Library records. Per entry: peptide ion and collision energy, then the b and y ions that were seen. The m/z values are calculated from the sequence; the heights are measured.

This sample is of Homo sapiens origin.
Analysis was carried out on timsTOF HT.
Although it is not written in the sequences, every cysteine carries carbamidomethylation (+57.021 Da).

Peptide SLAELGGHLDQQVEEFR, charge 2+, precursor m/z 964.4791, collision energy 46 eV
#1 201.12   264 "b2"
#2 272.16   999 "b3"
#3 322.19   823 "y2"
#4 401.20   770 "b4"
#5 451.23   723 "y3"
#6 514.29   341 "b5"
#7 571.31   223 "b6"
#8 580.27   676 "y4"
#9 628.33   511 "b7"
#10 679.34   676 "y5"
#11 765.39   881 "b8"
#12 807.40   505 "y6"
#13 878.47   893 "b9"
#14 935.46   335 "y7"
#15 993.50   752 "b10"
#16 1050.49   470 "y8"
#17 1121.56   341 "b11"
#18 1163.57   341 "y9"
#19 1249.62   194 "b12"
#20 1300.63   347 "y10"
#21 1348.69   247 "b13"
#22 1357.65   264 "y11"
#23 1414.67   370 "y12"
#24 1477.73   217 "b14"
#25 1527.76   147 "y13"

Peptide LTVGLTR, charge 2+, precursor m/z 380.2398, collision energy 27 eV
#1 276.17   155 "y2"
#2 371.23   72 "b4"
#3 389.25   121 "y3"
#4 446.27   436 "y4"
#5 545.34   999 "y5"
#6 646.39   687 "y6"

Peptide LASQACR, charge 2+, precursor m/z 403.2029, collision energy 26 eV
#1 335.15   484 "y2"
#2 406.19   225 "y3"
#3 534.25   500 "y4"
#4 621.28   372 "y5"
#5 692.31   999 "y6"

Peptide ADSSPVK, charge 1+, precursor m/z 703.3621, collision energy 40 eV
#1 343.23   605 "y3"
#2 430.27   815 "y4"
#3 458.19   657 "b5"
#4 517.30   946 "y5"
#5 632.32   999 "y6"

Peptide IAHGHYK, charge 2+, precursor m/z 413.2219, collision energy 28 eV
#1 310.18   515 "y2"
#2 322.19   186 "b3"
#3 379.21   183 "b4"
#4 447.24   351 "y3"
#5 504.26   550 "y4"
#6 516.27   373 "b5"
#7 641.32   840 "y5"
#8 679.33   99 "b6"
#9 712.35   999 "y6"

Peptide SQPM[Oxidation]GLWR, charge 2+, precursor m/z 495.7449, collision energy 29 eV
#1 361.20   305 "y2"
#2 474.28   318 "y3"
#3 531.30   662 "y4"
#4 678.34   484 "y5"
#5 775.39   999 "y6"

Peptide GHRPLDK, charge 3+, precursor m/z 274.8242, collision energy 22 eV
#1 262.14   714 "y2"
#2 314.69   398 "y5++"
#3 351.19   877 "b3"
#4 375.22   999 "y3"
#5 448.24   601 "b4"
#6 472.28   560 "y4"
#7 628.38   632 "y5"
#8 676.35   275 "b6"

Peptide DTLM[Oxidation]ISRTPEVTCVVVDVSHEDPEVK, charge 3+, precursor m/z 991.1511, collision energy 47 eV
#1 472.28   999 "y4"
#2 520.26   454 "y9++"
#3 630.32   599 "b11++"
#4 676.84   209 "y12++"
#5 833.42   354 "b7"
#6 934.47   645 "b8"
#7 966.97   663 "b17++"
#8 1193.07   327 "b21++"
#9 1321.64   427 "y23++"
#10 1352.67   645 "y12"

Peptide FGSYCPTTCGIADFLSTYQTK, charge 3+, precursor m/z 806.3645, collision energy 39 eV
#1 292.13   726 "b3"
#2 455.19   400 "b4"
#3 539.28   663 "y4"
#4 615.22   336 "b5"
#5 640.33   590 "y5"
#6 727.36   963 "y6"
#7 813.32   554 "b7"
#8 840.45   536 "y7"
#9 901.94   999 "y16++"
#10 981.95   627 "y17++"
#11 987.51   627 "y8"
#12 1074.40   663 "b9"
#13 1102.54   636 "y9"
#14 1131.42   418 "b10"
#15 1173.58   944 "y10"
#16 1286.66   836 "y11"
#17 1315.54   272 "b12"
#18 1343.68   818 "y12"

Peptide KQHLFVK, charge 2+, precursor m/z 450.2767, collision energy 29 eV
#1 246.18   693 "y2"
#2 393.25   786 "y3"
#3 506.33   519 "y4"
#4 643.39   919 "y5"
#5 654.37   799 "b5"
#6 753.44   826 "b6"
#7 771.45   999 "y6"